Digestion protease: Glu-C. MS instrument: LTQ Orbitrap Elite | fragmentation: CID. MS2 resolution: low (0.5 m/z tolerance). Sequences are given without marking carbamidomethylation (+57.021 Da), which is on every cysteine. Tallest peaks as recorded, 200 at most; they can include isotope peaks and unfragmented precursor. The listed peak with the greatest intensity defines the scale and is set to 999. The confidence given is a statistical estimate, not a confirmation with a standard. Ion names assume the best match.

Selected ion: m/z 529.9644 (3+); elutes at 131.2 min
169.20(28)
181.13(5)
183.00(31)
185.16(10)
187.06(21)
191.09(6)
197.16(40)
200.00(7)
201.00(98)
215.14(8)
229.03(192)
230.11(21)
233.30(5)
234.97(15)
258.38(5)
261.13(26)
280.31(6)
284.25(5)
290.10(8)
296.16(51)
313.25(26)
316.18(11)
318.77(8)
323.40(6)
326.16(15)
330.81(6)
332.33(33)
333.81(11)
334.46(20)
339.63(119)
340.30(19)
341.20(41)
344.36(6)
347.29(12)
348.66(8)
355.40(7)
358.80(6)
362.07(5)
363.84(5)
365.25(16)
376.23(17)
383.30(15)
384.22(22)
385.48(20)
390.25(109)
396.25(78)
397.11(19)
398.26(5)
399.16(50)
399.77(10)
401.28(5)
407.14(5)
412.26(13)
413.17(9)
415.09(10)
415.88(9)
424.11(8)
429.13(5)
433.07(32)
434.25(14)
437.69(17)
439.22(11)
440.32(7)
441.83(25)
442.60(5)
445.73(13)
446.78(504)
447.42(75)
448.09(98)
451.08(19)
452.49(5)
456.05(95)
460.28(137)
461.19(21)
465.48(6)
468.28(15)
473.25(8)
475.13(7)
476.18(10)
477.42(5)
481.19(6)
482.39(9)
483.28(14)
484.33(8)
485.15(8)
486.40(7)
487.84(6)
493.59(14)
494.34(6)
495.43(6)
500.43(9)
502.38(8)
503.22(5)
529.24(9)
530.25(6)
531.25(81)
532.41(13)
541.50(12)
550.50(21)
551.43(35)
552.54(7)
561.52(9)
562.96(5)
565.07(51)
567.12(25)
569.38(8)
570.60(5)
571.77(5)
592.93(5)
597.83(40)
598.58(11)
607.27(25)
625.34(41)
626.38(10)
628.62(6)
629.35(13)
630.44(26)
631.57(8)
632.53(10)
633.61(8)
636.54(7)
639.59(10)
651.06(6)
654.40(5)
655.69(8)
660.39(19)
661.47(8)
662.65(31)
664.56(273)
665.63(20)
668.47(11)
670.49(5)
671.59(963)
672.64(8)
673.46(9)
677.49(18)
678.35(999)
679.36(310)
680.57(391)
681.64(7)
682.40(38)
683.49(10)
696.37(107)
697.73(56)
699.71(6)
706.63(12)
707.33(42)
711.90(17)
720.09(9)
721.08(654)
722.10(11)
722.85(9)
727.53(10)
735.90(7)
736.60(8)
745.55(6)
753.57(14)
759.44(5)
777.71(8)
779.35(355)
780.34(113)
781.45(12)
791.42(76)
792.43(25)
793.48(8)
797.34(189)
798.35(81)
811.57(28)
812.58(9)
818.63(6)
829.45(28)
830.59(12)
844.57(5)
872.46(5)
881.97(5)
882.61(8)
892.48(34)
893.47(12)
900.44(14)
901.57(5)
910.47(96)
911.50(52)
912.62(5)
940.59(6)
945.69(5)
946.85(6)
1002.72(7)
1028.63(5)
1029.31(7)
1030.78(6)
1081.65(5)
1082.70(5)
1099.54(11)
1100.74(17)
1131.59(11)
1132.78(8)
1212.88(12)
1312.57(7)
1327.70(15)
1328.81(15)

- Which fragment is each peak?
  y2 +LE (261.13); y4 +KA (460.28); y6 +FA (678.35); y6^2 (339.63); y7 +I (791.42); y7^2 (396.25); y8^2 +T (446.78); y12^2 (680.57); b2 +VE (229.03); b5 +PIW (625.34); b6 +A (696.37); b7 +T (797.34); b7^2 (399.16); b8 +I (910.47); b8^2 (456.05); b12^2 (664.56); b13^2 +L (721.08); y12-H2O^2 (671.59); b5-H2O (607.27); b7-H2O (779.35); b7-H2O^2 (390.25); a2 (201.00); y4 iso1 (461.19); b5 iso1 (626.38); y6 iso1 (679.36); b7-H2O iso1 (780.34); y7 iso1 (792.43); b7 iso1 (798.35); b8 iso1 (911.50)

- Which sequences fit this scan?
  VEPIWATIFAKALE
Certainty: 99%

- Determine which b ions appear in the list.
  b2, b5, b6, b7, b8, b12 and b13.

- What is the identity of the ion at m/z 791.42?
  m/z 791.42 = y7; the last 7 residues (IFAKALE), charge 1+.

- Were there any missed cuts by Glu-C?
  No missed sites.

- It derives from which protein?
  Large ribosomal subunit protein P1B (rpp102, P17477), residues 38 to 51 (not unique: other genes encoding it, 2).